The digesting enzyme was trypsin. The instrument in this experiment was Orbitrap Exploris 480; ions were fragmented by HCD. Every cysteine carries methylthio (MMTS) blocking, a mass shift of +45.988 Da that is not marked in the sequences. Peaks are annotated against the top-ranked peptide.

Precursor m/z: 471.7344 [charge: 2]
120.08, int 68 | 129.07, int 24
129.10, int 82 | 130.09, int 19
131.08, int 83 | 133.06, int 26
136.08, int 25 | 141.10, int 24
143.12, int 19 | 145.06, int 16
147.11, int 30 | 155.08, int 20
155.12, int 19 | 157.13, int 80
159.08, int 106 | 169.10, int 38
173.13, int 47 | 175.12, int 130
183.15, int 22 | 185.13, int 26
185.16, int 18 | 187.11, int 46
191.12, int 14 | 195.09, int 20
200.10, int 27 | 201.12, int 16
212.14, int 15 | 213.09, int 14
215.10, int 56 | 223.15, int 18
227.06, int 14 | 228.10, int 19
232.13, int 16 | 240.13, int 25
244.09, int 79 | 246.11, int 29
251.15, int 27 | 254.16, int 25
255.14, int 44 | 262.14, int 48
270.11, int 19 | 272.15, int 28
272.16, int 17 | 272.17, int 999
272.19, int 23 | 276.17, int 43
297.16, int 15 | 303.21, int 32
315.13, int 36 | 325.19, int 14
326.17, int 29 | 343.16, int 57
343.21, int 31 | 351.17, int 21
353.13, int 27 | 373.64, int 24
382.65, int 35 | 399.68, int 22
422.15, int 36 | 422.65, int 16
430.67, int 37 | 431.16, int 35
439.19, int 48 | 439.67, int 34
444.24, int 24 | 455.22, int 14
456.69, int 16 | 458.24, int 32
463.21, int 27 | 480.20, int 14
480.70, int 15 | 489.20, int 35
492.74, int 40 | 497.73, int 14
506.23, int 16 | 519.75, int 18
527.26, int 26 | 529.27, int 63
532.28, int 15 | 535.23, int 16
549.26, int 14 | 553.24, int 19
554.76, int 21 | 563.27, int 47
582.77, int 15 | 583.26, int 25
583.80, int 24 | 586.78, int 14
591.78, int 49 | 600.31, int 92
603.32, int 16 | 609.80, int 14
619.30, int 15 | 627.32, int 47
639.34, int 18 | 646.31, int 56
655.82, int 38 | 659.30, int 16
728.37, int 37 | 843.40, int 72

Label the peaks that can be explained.
175.12 (y1), 187.11 (a2), 215.10 (b2), 254.16 (y2-H2O), 255.14 (y2-NH3), 272.17 (y2), 315.13 (internal DQA), 343.16 (b3), 458.24 (y4), 529.27 (y5), 600.31 (y6), 728.37 (y7), 843.40 (y8)

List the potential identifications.
VDQAAADPR
Match probability: 99%

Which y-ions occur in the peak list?
y1, y2, y4, y5, y6, y7 and y8.

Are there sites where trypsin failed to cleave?
Zero missed sites.

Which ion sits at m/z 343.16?
Peak at m/z 343.16, assigned b3: the first 3 residues (VDQ), charge 1+.

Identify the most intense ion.
Identity of m/z 272.17: y2 - the last 2 residues (PR), charge 1+.